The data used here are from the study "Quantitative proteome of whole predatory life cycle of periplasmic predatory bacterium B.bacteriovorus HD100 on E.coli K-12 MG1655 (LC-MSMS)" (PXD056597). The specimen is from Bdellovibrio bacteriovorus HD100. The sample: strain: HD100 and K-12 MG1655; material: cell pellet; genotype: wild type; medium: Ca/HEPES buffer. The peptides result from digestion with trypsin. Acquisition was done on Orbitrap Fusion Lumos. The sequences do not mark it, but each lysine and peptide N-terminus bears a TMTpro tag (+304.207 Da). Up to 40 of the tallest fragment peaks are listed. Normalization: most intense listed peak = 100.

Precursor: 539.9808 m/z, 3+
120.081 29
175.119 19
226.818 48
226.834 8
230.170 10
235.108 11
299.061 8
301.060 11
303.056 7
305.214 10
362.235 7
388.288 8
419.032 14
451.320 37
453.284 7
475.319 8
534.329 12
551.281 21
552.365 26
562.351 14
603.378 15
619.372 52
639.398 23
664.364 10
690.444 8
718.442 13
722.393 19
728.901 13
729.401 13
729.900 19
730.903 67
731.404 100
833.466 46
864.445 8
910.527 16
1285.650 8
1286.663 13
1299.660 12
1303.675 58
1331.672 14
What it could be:
1. MDLAEFKR - 70%
2. MDIAEFKR - 15%
The sequence fits with Ile and with Leu.
Neutral mass: 1616.921 Da
Ion assignments under the best match: y1 (175.119), y6++ (534.329), b2 (551.281), b3 (664.364), b5 (864.445), imm F (120.081), cleaved tag (305.214)